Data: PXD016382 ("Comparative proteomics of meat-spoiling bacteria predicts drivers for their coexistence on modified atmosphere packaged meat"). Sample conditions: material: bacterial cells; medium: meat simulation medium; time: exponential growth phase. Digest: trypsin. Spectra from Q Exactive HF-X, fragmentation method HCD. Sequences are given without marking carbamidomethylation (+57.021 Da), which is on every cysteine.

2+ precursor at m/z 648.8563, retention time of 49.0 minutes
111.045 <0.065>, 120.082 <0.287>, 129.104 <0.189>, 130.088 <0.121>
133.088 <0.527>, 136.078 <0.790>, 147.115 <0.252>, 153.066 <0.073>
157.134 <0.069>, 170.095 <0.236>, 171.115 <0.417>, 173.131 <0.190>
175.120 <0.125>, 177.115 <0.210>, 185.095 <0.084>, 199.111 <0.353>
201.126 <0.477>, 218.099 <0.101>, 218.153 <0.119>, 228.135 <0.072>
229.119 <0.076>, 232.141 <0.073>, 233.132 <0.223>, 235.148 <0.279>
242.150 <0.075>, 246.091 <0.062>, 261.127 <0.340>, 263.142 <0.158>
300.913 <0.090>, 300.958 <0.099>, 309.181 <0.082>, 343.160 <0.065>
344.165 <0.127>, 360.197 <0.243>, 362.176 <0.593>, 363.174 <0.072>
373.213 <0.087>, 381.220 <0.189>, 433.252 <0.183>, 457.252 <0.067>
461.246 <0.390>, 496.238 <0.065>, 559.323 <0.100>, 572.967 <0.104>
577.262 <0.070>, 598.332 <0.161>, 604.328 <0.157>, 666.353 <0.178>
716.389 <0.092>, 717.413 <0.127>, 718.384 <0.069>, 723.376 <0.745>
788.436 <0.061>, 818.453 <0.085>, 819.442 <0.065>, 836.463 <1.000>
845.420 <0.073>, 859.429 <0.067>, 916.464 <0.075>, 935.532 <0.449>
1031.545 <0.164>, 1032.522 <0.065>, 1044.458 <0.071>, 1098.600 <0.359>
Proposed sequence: TPYVIGGLDYAK, 0.99
Share of listed intensity explained: 67%
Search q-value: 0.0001
Species: Brochothrix thermosphacta
Observed mass: 1295.698 Da
Order taken from the database: G7-D9
Identified fragments: y8 = 836.46, imm(Y) = 136.08, y7 = 723.38, b3 = 362.18, y2-NH3 = 201.13, y9 = 935.53, a2 = 171.12, b4 = 461.25, y10 = 1098.60, b2 = 199.11, int. PY = 261.13, int. YV-CO = 235.15, y1 = 147.12, int. PYV = 360.20, int. PY-CO = 233.13, y3 = 381.22, y1-H2O = 129.10, a4 = 433.25, y6 = 666.35, y11++ = 598.33, int. YV = 263.14, b3-H2O = 344.17, y1-NH3 = 130.09, y2 = 218.15, y8-H2O = 818.45, y8-NH3 = 819.44